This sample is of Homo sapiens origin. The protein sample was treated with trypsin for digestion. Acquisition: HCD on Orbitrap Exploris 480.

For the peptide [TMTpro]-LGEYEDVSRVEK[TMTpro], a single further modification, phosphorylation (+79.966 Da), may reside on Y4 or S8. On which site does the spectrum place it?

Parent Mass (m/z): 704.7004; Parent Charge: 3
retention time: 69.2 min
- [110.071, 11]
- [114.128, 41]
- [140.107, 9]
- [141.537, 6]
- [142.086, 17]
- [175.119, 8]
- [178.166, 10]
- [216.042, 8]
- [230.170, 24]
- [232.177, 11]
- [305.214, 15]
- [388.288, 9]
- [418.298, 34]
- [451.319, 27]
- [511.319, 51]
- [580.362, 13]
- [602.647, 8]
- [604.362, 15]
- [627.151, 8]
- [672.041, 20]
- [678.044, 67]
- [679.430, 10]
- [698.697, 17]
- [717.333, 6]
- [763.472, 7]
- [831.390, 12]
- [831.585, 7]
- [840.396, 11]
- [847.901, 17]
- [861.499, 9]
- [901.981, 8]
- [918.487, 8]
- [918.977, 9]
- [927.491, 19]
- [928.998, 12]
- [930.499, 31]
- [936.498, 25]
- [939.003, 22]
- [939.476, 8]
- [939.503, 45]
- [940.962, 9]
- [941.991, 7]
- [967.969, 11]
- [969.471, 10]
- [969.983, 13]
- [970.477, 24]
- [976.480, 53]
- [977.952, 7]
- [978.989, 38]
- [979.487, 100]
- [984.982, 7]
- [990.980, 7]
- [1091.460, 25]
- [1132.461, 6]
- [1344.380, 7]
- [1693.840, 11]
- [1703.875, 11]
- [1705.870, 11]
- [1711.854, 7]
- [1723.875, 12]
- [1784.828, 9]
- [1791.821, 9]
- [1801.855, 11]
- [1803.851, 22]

On the basis of y6++ at 511.319 and b6 at 1091.460, the site that fits is Y4, not S8. The peptide is [TMTpro]-LGEY[Phospho]EDVSRVEK[TMTpro]; the site is Y4.

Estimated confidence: very strong, 99%
Peak labels: 451.319 is y1, 580.362 is y2, 679.430 is y3, 511.319 is y6++, 847.901 is y11++, 418.298 is b1, 604.362 is b3, 1091.460 is b6, 717.333 is b9++, 831.390 is b11++, 672.041 is prec-H3PO4+++, 698.697 is prec-H2O+++, 216.042 is imm. Y(ph), 305.214 is tag ion